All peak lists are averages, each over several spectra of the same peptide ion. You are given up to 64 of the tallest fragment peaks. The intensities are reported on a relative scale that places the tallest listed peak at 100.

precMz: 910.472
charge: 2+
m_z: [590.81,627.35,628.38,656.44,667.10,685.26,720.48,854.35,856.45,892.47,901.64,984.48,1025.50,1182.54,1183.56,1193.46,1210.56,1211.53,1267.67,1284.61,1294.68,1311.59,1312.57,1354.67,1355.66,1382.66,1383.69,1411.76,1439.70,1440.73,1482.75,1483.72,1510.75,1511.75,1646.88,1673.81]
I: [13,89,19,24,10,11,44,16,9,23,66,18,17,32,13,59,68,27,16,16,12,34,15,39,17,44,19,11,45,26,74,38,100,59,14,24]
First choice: ILMLRPADGNETAGAYK
ID confidence: confident, 99%
Elemental formula: C79H130N22O25S
Calculated monoisotopic mass: 1818.9298 Da
Backbone bonds with an ion: 9 of 16
Species: Zea mays
Residues the ladder does not order: L2-R5, P6-A7, D8-E11
Fragment ions: 627.35 is b5; 628.38 is b5 M+1; 656.44 is b12^2; 720.48 is b14^2; 854.35 is y16^2; 892.47 is b8-H2O; 901.64 is prec-H2O^2; 1025.50 is y10; 1193.46 is y12; 1210.56 is b11; 1211.53 is b11 M+1; 1294.68 is b12-NH3; 1311.59 is b12; 1312.57 is b12 M+1; 1382.66 is b13; 1383.69 is b13 M+1; 1439.70 is b14; 1440.73 is b14 M+1; 1510.75 is b15; 1511.75 is b15 M+1; 1673.81 is b16

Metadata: The sample derives from Zea mays. How were the ions fragmented? By HCD. Expect fragment mass errors of up to 0.5 m/z.